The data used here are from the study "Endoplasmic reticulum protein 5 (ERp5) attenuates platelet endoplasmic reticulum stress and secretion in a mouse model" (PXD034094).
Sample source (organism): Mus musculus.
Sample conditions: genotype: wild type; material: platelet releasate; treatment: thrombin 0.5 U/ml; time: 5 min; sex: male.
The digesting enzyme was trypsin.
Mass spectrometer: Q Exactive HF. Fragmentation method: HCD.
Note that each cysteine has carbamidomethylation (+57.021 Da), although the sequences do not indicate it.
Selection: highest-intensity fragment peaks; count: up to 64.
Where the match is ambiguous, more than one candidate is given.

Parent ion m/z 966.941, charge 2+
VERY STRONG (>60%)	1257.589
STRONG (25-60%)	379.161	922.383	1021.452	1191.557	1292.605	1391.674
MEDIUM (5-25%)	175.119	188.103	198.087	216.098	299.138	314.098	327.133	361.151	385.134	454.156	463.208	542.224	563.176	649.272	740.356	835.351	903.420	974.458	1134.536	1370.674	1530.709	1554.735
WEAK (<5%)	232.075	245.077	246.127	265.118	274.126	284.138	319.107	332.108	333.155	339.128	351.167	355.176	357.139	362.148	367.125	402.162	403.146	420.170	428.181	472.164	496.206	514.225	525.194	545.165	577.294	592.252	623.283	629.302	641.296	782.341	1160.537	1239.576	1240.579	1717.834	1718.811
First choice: NTYYVTGIVSWGEGCAR
Conf.: 90%
Mods: only the fixed ones
Chemical formula: C85H125N23O27S
Cleavages seen: 13 of 16
From protein: Coagulation factor X (F10, O88947)
Residues: 426-442
Species: Mus musculus
Precursor neutral mass: 1931.867 Da
Ion assignments: {"y1": 175.119, "y4": 463.208, "y5": 592.252, "y6": 649.272, "y7": 835.351, "y8": 922.383, "y9": 1021.452, "y10": 1134.536, "y11": 1191.557, "y12": 1292.605, "y13": 1391.674, "y14": 1554.735, "b2": 216.098, "b3": 379.161, "b4": 542.224, "b5": 641.296, "b2-H2O": 198.087, "b3-H2O": 361.151, "b4-NH3": 525.194, "b5-H2O": 623.283, "b7-NH3": 782.341, "a2": 188.103, "a3": 351.167, "CA internal": 232.075, "TY internal": 265.118, "YY-CO internal": 299.138, "YY internal": 327.133, "TYY internal": 428.181}
Probably mixed in: EDSACIPWAYYSTVDR [z=2] - b2 245.077, b3 332.108, b4 403.146, b5 563.176, y5 577.294, y6 740.356, y7 903.420, y8 974.458, y9 1160.537, y10 1257.589, y11 1370.674, y12 1530.709